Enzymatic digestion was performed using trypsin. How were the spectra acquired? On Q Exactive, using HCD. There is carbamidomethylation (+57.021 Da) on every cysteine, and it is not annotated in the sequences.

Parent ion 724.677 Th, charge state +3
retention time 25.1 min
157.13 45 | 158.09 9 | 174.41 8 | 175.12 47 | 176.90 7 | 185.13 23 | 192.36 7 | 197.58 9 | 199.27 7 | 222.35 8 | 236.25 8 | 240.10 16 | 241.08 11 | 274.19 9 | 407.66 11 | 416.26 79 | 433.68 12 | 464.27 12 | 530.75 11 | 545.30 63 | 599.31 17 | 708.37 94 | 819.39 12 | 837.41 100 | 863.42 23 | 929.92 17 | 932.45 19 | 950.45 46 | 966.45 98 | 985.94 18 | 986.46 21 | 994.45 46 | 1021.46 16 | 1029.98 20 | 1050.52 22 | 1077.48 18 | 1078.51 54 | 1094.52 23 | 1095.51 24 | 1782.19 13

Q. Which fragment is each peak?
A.
y1 +R	175.12
y2 +V	274.19
y4 +AA	416.26
y5 +E	545.30
y6 +Y	708.37
y7 +E	837.41
y8 +E	966.45
y9 +Q	1094.52
y15^2	929.92
y16^2 +E	994.45
y17^2 +A	1029.98
b2 +LA	185.13
b5 +EER	599.31
b7 +YT	863.42
b8 +S	950.45
b9 +Q	1078.51
y1-NH3	158.09
y9-NH3	1077.48
y16-NH3^2	985.94
y17-NH3^2	1021.46
b8-H2O	932.45
b9-H2O^2	530.75
a2	157.13
a9	1050.52
y9 iso1	1095.51

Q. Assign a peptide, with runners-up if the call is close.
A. LAEERYTSQQEEYEAAVR
Conf.: confident

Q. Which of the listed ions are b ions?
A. b2, b5, b7, b8 and b9.

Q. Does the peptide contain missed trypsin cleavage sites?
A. Yes: after R5 (1 in all).

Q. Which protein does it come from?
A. Desmoplakin isoform X1 (dspa, A0A1S3LXV6), residues 1159 to 1176 (not unique: other genes encoding it, 1).